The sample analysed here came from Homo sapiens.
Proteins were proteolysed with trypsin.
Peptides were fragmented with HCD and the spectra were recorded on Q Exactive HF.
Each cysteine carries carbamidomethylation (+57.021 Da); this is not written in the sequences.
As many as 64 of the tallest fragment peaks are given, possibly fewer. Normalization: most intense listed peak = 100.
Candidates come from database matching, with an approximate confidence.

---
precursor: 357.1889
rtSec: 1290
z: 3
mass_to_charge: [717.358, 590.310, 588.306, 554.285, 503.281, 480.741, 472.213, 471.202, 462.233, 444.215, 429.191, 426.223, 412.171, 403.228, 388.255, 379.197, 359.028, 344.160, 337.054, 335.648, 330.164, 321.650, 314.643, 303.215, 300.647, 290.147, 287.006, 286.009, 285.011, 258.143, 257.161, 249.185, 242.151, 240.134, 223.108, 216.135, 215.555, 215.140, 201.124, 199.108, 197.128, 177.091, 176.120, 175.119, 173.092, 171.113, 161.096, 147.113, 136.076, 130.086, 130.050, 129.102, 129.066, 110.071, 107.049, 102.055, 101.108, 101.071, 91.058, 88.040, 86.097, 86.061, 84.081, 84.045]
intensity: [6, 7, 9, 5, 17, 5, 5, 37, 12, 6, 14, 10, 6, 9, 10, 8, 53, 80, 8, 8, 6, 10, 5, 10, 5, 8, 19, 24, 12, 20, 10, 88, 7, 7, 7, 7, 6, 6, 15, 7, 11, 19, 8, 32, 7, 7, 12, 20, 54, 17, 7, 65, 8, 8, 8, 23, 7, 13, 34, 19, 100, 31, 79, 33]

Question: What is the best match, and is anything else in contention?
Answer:
  KSYTSDLQK | 0.99

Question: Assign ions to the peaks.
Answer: y1 147.113 | y3 388.255 | y4 503.281 | y5 590.310 | b2 216.135 | b3 379.197 | b8²⁺ 462.233 | y1-H2O 129.102 | y1-NH3 130.086 | y2-H2O 257.161 | y2-NH3 258.143 | b2-NH3 199.108 | a1 101.108 | imm Q-NH3 84.045 | imm K-NH3 84.081 | imm L/I 86.097 | imm D 88.040 | imm Q 101.071 | imm Y 136.076

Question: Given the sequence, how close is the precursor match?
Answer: Theory gives m/z 357.1890; the error is then -0.3 ppm.

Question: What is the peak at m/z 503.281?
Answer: Peak at m/z 503.281, assigned y4: the last 4 residues (DLQK), charge 1+.

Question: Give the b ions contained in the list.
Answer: b2, b3 and b8.

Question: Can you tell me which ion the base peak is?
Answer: m/z 86.097 is assigned as imm L/I, that is, the immonium ion of leucine or isoleucine.